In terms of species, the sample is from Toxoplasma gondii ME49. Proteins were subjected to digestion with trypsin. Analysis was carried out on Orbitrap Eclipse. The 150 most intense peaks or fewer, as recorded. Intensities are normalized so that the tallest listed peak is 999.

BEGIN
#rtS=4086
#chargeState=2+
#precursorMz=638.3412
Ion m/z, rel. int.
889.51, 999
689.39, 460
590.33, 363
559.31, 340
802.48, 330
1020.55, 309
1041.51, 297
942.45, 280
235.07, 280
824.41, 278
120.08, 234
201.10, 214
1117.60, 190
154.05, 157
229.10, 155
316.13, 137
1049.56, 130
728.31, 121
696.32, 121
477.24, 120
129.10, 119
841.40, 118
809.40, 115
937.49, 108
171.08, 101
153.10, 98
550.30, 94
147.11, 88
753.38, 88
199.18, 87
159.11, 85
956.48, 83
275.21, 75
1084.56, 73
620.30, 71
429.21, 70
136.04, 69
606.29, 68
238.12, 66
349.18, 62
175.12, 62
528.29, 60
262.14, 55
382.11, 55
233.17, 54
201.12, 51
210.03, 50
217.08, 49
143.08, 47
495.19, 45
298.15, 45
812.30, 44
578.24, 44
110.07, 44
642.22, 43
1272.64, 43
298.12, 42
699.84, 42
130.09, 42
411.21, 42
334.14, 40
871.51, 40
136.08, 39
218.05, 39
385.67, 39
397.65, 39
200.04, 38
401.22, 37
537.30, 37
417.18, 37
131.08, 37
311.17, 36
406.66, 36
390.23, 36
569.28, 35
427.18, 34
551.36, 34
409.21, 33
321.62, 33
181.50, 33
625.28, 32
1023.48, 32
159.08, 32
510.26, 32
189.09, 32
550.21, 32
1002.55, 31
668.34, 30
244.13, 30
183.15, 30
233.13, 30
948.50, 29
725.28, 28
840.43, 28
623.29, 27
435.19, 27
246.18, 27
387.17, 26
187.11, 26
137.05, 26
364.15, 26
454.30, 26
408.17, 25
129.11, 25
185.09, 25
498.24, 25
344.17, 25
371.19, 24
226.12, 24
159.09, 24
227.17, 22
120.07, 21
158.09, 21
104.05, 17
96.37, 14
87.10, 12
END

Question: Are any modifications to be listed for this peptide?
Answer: No, none.

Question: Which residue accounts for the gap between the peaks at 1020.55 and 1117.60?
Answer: The gap equals 97.05 and corresponds to proline (P), which has a residue mass of 97.05.

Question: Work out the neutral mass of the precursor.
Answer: The m/z less the proton mass (1.00728), all multiplied by 2, is 1274.668 Da.

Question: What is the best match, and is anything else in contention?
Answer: ASPMSLVLQSSR
Confidence in the match: confident
Close rivals: none in contention

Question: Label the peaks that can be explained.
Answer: 175.12: y1; 349.18: y3; 477.24: y4; 590.33: y5; 689.39: y6; 802.48: y7; 889.51: y8; 1020.55: y9; 1117.60: y10; 559.31: y10^2; 159.08: b2; 387.17: b4; 158.09: y1-NH3; 871.51: y8-H2O; 550.30: y10-H2O^2; 238.12: b3-H2O; 569.28: b6-H2O; 668.34: b7-H2O; 131.08: a2; 298.12: int(SPM-H2O); 316.13: int(SPM); 429.21: int(PMSL); 454.30: int(LVLQ); 528.29: int(PMSLV); 104.05: imm M

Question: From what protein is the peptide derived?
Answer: Elongation factor 2 family protein (TGME49_286080, S8GGS4), residues 194 to 205.

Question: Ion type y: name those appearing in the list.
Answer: y1, y3, y4, y5, y6, y7, y8, y9 and y10.

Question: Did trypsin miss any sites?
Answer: None were missed.